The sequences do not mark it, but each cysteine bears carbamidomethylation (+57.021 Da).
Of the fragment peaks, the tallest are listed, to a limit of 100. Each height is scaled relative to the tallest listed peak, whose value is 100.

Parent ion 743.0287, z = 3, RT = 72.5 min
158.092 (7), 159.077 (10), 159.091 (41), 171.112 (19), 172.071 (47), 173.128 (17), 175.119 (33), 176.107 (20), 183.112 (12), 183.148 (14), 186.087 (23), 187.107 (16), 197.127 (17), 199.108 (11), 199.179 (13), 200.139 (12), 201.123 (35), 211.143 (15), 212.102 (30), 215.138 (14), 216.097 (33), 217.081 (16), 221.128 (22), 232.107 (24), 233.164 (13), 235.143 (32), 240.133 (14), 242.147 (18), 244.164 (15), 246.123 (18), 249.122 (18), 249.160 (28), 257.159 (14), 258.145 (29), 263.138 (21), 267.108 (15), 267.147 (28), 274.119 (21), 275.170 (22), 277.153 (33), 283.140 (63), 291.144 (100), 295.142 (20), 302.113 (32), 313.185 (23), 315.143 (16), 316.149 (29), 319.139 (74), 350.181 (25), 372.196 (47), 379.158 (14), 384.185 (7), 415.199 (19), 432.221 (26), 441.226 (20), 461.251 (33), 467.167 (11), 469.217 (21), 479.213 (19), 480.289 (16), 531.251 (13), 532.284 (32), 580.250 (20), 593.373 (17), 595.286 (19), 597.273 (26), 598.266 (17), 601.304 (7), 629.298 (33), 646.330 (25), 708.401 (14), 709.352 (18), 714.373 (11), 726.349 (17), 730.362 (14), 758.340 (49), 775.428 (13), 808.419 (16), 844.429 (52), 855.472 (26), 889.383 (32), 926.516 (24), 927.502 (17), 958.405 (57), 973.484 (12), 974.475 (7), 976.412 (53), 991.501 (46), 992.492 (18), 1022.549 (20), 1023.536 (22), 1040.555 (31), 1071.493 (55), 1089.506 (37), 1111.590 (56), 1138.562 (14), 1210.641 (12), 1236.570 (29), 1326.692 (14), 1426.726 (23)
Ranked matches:
#1 TNYLHEMSLFFTPNAWQK [99%]
Modifications: none | Elemental formula: C104H147N25O28S | Share of listed intensity explained: 37% | Cleavages seen: 14 of 17 | Precursor neutral mass: 2226.064 Da
Marked peaks:
ion	m/z
y2	275.170
y3	461.251
y4	532.284
y5	646.330
y6 2+	372.196
y7	844.429
y8	991.501
y9	1138.562
b2	216.097
b3	379.158
b5	629.298
b6	758.340
b7	889.383
b8	976.412
b9	1089.506
b10	1236.570
y2-H2O	257.159
y2-NH3	258.145
y6-NH3	726.349
y8-H2O	973.484
y8-NH3	974.475
b8-H2O	958.405
b9-H2O	1071.493
a5	601.304
internal PNA	283.140
internal TPNA	384.185
internal PNAW	469.217
internal PNAWQ	597.273
Imm-W	159.091
Likely co-fragmented peptide: VSFQTLVYELER (2+, m/z 742.39): y1 175.119, b2 187.107, y5 709.352, b7 775.428, y6 808.419, y8 1022.549

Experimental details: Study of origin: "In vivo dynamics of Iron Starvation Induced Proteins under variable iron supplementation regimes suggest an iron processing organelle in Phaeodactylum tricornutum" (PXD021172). This sample is of Phaeodactylum tricornutum origin. The study follows the in vivo localisation of fluorescently tagged iron starvation induced proteins in the diatom Phaeodactylum tricornutum under different iron sources and iron status. A global proteomic analysis compared iron-deficient cells with iron-deficient cells exposed to the siderophore-analogue gallium-desferrichrome (Ga(III)-DFCH) to identify cellular responses to siderophores. The protease used was trypsin. Spectra from Q Exactive Plus.